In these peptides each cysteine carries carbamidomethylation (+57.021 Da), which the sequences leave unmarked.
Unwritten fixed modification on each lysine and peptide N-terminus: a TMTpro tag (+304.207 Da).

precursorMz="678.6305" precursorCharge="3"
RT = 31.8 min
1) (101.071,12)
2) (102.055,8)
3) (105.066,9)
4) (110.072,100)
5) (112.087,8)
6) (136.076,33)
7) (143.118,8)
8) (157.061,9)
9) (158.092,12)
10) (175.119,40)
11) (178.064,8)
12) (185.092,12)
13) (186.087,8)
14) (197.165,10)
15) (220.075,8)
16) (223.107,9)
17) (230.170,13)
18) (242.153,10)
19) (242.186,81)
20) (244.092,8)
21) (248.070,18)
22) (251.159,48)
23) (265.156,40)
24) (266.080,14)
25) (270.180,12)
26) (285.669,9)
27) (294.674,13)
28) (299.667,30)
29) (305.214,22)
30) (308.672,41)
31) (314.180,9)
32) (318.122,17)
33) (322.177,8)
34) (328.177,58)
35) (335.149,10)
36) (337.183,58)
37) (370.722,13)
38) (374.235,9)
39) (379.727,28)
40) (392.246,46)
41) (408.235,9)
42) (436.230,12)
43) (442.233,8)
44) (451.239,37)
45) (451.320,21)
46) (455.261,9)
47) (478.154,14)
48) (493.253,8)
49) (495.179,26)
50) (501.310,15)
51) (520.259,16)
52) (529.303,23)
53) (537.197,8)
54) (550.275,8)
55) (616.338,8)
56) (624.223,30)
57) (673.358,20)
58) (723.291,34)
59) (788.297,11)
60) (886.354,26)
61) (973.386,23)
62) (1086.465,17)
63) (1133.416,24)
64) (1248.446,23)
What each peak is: 175.119 y1 +R, 335.149 y2 +C, 495.179 y3 +C, 624.223 y4 +E, 723.291 y5 +V, 886.354 y6 +Y, 973.386 y7 +S, 1133.416 y8 +C, 1248.446 y9 +D, 392.246 b1 +S, 529.303 b2 +H, 265.156 b2(2+), 616.338 b3 +S, 308.672 b3(2+), 673.358 b4 +G, 337.183 b4(2+), 451.239 b6(2+) +ID, 158.092 y1-NH3, 318.122 y2-NH3, 478.154 y3-NH3, 299.667 b3-H2O(2+), 328.177 b4-H2O(2+), 442.233 b6-H2O(2+), 501.310 a2, 220.075 int(CS-CO), 248.070 int(CS), 102.055 E immonium, 110.072 H immonium, 112.087 R-NH3 immonium, 136.076 Y immonium, 305.214 intact tag
Leading candidate: SHSGIDCSYVECCR (confident, 99%)
Calculated mass: 2032.8726 Da
Mass error: -1.4 ppm
Matched intensity: 64%
Cleavages seen: 13 of 13
From protein: Protein YAE1 homolog (YAE1, Q9NRH1)
Species: Homo sapiens
Measured neutral mass: 2032.870 Da

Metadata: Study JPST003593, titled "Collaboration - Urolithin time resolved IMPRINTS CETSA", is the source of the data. Organism of origin: Homo sapiens. Experimental condition: strain: HEK293; material: cells; fraction: 2. Protease: trypsin. Run on Q Exactive, fragmented with HCD.